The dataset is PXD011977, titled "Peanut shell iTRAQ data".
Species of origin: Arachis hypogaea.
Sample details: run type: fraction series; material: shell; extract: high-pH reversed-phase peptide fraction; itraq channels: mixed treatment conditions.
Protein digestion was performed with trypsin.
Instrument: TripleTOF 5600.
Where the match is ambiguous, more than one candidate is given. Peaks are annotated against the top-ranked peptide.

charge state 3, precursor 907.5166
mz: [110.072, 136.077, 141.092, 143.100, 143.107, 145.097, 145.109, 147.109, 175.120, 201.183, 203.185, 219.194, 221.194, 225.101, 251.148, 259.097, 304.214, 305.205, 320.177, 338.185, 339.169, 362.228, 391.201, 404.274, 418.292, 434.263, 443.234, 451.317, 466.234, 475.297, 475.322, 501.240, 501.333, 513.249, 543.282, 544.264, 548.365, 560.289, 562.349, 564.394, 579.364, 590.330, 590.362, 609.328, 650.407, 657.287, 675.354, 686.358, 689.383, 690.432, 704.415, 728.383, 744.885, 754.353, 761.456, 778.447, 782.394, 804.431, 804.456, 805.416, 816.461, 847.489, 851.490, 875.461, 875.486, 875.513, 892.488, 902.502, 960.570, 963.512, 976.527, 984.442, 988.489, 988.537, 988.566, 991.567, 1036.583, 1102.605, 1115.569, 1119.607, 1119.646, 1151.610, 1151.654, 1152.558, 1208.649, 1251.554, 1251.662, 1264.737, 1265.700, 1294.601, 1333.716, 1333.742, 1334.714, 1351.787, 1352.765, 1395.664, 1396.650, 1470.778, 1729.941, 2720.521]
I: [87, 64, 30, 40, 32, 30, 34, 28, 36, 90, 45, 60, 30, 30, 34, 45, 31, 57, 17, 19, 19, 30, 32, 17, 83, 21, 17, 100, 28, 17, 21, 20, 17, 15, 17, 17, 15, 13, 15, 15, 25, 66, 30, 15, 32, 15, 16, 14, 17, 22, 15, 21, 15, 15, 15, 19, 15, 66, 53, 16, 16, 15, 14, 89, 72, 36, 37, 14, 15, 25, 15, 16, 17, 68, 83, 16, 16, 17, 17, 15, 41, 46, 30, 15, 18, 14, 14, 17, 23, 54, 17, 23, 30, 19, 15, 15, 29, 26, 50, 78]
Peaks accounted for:
mz,ion
451.317,y1
650.407,y3
991.567,y6
1119.646,y7
362.228,b1
475.322,b2
804.431,b5
875.486,b6
988.566,b7
1151.610,b8
1729.941,b13
761.456,y4-NH3
1102.605,y7-NH3
1352.765,y9-NH3
1333.742,b10-H2O
1470.778,b11-H2O
963.512,b15-NH3(2+)
562.349,a3
960.570,a7
2720.521,parent
110.072,immonium H
136.077,immonium Y
Top hit: [iTRAQ8plex]-GLDVDALYISHIQVNQAQK[iTRAQ8plex] - 0.99
PTMs: an iTRAQ 8-plex tag on the N-terminus and an iTRAQ 8-plex tag on K19 | Precursor mass error: +5.9 ppm | Backbone bonds with an ion: 10 of 18 | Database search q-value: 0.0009